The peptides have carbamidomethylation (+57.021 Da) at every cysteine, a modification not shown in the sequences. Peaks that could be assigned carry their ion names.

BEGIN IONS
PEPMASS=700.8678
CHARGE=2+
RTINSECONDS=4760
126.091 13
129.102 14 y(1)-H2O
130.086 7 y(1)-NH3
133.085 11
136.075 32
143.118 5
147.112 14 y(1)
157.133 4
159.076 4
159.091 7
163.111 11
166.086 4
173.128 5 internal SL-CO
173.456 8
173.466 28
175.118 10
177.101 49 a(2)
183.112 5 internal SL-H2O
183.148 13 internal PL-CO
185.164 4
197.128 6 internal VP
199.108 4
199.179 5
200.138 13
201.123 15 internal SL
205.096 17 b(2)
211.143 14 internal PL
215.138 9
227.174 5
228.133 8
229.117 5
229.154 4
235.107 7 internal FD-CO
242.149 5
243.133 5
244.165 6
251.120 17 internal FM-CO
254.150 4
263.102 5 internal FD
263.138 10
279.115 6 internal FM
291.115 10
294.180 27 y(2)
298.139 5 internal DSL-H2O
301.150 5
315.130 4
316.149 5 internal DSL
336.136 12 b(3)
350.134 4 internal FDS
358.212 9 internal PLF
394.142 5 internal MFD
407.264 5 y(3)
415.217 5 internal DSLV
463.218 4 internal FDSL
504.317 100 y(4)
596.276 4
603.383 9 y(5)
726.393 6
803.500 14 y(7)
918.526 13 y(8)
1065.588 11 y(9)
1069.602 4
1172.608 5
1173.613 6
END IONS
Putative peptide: GFMFDSLVPLFK
Probability correct: 99%
PTMs: none; Elemental formula: C69H101N13O16S; Monoisotopic mass: 1399.7210 Da; Mass error: +0.0 ppm; Backbone bonds with an ion: 9 of 11; Observed mass: 1399.721 Da

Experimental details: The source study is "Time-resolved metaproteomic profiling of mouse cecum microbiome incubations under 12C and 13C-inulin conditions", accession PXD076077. Protease for the digest: trypsin. Tandem mass spectra were obtained on Orbitrap Fusion by means of HCD fragmentation.